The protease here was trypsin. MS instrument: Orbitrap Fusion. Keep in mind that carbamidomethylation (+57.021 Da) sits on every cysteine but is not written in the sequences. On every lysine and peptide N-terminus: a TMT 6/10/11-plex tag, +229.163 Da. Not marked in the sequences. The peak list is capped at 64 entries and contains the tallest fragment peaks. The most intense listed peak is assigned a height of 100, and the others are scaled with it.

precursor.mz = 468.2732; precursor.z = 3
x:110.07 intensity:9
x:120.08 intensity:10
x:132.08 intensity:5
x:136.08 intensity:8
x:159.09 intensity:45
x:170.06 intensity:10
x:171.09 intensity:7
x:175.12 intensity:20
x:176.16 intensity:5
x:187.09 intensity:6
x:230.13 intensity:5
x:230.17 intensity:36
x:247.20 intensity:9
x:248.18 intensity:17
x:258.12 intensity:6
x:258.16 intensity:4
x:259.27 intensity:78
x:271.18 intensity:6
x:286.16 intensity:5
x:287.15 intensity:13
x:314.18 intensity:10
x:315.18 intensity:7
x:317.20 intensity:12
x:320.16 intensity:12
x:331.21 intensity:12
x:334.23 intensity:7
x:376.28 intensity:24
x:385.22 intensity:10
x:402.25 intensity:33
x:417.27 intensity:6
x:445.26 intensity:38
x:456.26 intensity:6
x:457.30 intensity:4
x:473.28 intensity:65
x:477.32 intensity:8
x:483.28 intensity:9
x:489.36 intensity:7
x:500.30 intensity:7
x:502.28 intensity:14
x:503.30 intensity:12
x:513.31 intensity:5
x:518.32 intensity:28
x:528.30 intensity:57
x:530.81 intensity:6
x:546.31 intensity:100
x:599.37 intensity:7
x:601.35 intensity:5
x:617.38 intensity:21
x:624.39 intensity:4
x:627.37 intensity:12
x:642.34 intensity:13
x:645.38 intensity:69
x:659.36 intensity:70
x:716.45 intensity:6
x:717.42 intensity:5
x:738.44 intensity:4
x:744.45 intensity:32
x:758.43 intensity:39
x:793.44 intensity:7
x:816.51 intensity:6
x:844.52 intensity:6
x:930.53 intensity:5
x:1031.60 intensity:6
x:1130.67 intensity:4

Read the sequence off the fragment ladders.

The precursor ion at m/z 468.2732 carries charge 3+, so its neutral mass is 1401.798 Da.

Reading from the C-terminal end, the y series starts at water plus a proton (19.018):
y1 175.12: +156.10 = R
y ion 331.21: +156.09 = a gap that fits R, or G + V (order open)
y ion 402.25: +71.04 = A
y ion 473.28: +71.03 = A
y ion 659.36: +186.08 = W
y ion 758.43: +99.07 = V
The whole peptide (MH+) lies 644.38 above the last y ion, matching an unread stretch

Take a proton (1.007) as the start and read the b series from the N-terminus:
b1 317.20: +316.19 = S with the terminal +229.16
b2 445.26: +128.06 = Q
b3 546.31: +101.05 = T
b4 645.38: +99.07 = V
b5 744.45: +99.07 = V
b6 930.53: +186.08 = W

Result: SQTVVWAA[156.09]R, incomplete where a mass is shown.

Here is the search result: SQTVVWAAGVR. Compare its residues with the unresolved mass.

The gap of 156.09 is GV, calculated 156.090.
Calculated mass 1401.793 Da; observed 1401.798 Da.

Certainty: very high
Ions assigned: b(3) at 546.31; y(6) at 659.36; b(4) at 645.38; y(5) at 473.28; b(3)-H2O at 528.30; imm W at 159.09; y(7) at 758.43; b(2) at 445.26; cleaved tag at 230.17; y(4) at 402.25; b(5) at 744.45; a(3) at 518.32; a(4) at 617.38; y(1) at 175.12; y(6)-NH3 at 642.34; b(1) at 317.20; b(4)-H2O at 627.37; y(3) at 331.21; y(3)-NH3 at 314.18; y(4)-NH3 at 385.22; a(2) at 417.27; internal WA at 258.12; a(5) at 716.45; y(5)-NH3 at 456.26; internal VW at 286.16; internal WA-CO at 230.13; b(6) at 930.53; internal VW-CO at 258.16